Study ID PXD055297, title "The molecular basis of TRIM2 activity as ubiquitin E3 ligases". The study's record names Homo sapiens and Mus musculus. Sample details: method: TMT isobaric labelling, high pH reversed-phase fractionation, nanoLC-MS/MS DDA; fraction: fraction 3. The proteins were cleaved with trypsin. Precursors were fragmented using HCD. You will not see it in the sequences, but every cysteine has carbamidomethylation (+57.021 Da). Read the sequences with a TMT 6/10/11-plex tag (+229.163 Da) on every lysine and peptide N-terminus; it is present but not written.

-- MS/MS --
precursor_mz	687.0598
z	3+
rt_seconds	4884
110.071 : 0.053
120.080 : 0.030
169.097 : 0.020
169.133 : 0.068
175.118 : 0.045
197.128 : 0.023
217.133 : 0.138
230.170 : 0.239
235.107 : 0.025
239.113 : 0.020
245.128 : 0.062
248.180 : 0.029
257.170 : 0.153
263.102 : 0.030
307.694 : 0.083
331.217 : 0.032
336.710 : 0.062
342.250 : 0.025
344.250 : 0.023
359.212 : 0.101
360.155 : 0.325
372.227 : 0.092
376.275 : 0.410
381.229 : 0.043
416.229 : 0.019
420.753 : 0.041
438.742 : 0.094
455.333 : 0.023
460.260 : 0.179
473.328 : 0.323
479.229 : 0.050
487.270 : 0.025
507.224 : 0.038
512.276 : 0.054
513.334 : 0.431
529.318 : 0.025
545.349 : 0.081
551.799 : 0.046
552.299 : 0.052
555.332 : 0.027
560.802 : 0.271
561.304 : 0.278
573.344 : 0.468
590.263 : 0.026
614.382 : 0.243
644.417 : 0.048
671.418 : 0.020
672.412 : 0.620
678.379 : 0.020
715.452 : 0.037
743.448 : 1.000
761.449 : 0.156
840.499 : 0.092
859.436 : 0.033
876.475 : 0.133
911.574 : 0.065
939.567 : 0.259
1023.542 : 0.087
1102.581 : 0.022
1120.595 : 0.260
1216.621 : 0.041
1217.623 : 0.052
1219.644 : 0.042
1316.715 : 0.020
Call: ETIVAPVPFDFTHK
Estimated probability: 99%
Alternative assignments: none
Modifications: only the fixed ones
Calculated mass: 2058.1556 Da
Precursor error: +1.0 ppm
Share of listed intensity explained: 88%
Backbone bonds with an ion: 13 of 13
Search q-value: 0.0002
Species: Mus musculus
Observed mass: 2058.158 Da
Order not shown by the fragments: none
Peak labels: b5 at 743.448, b4 at 672.412, b3 at 573.344, y2 at 513.334, y1 at 376.275, PFD internal at 360.155, y7(2+)+i at 561.304, y7(2+) at 560.802, y7 at 1120.595, b7 at 939.567, y3 at 614.382, intact tag at 230.170, b2 at 460.260, y4 at 761.449, y2(2+) at 257.170, PF-CO internal at 217.133, y5 at 876.475, b1 at 359.212, y5(2+) at 438.742, b6 at 840.499, y4-H2O(2+) at 372.227, y6 at 1023.542, y3(2+) at 307.694, a3 at 545.349, PV-CO internal at 169.133, a7 at 911.574, PF internal at 245.128, y6(2+) at 512.276, imm H at 110.071, y7-H2O(2+)+i at 552.299, a4 at 644.417, y7-H2O(2+) at 551.799, y4(2+) at 381.229, PFDF internal at 507.224, a5 at 715.452, a1 at 331.217, FD internal at 263.102, imm F at 120.080, b3-H2O at 555.332, FD-CO internal at 235.107, PV internal at 197.128, y7-H2O at 1102.581, TH internal at 239.113, AP internal at 169.097, y9 at 1316.715